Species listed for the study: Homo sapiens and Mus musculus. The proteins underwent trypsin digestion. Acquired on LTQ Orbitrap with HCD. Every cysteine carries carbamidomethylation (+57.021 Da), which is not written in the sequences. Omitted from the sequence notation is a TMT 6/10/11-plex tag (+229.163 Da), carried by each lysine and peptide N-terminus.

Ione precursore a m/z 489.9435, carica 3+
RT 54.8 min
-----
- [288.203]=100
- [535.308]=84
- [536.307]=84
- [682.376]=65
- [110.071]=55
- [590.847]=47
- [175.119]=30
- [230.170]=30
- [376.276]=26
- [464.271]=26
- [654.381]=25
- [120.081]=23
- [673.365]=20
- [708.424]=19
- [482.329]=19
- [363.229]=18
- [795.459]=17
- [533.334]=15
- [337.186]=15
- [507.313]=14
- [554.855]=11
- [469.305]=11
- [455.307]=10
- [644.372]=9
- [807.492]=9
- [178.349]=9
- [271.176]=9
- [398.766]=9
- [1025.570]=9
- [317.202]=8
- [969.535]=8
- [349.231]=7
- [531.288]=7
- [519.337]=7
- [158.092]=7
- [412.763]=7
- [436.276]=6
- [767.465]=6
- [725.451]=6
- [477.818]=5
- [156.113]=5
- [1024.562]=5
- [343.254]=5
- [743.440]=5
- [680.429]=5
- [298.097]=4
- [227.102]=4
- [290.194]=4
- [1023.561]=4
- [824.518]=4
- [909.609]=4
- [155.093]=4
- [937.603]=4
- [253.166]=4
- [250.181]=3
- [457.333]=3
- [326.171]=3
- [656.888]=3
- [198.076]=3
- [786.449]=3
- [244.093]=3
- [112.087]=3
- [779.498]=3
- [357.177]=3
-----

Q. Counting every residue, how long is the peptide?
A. The peptide is 8 residues long.

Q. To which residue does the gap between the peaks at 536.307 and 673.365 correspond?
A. gap=137.058; residue=histidine (H); residue mass=137.059

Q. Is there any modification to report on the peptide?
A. No, none to report.

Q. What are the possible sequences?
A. SFAFLHCK
Chance of being right: 99%

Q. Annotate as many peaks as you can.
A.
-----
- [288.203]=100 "none"
- [535.308]=84 "b3"
- [536.307]=84 "y2"
- [682.376]=65 "b4"
- [110.071]=55 "H immonium"
- [590.847]=47 "none"
- [175.119]=30 "none"
- [230.170]=30 "whole tag"
- [376.276]=26 "y1"
- [464.271]=26 "b2"
- [654.381]=25 "a4"
- [120.081]=23 "F immonium"
- [673.365]=20 "y3"
- [708.424]=19 "none"
- [482.329]=19 "none"
- [363.229]=18 "none"
- [795.459]=17 "b5"
- [533.334]=15 "none"
- [337.186]=15 "y3²⁺"
- [507.313]=14 "a3"
- [554.855]=11 "none"
- [469.305]=11 "none"
- [455.307]=10 "none"
- [644.372]=9 "none"
- [807.492]=9 "none"
- [178.349]=9 "none"
- [271.176]=9 "none"
- [398.766]=9 "none"
- [1025.570]=9 "none"
- [317.202]=8 "b1"
- [969.535]=8 "none"
- [349.231]=7 "none"
- [531.288]=7 "none"
- [519.337]=7 "none"
- [158.092]=7 "none"
- [412.763]=7 "none"
- [436.276]=6 "a2"
- [767.465]=6 "a5"
- [725.451]=6 "none"
- [477.818]=5 "none"
- [156.113]=5 "none"
- [1024.562]=5 "none"
- [343.254]=5 "none"
- [743.440]=5 "none"
- [680.429]=5 "none"
- [298.097]=4 "internal-HC"
- [227.102]=4 "none"
- [290.194]=4 "none"
- [1023.561]=4 "none"
- [824.518]=4 "none"
- [909.609]=4 "none"
- [155.093]=4 "none"
- [937.603]=4 "none"
- [253.166]=4 "none"
- [250.181]=3 "none"
- [457.333]=3 "none"
- [326.171]=3 "none"
- [656.888]=3 "none"
- [198.076]=3 "none"
- [786.449]=3 "y4"
- [244.093]=3 "none"
- [112.087]=3 "none"
- [779.498]=3 "none"
- [357.177]=3 "none"
-----
Likely also present: LRPEVLQDLR [z=3] - y1 (175.119), y2 (288.203), y4 (531.288), y5 (644.372), b4 (725.451), y6 (743.440), b5 (824.518), b6 (937.603), y8 (969.535)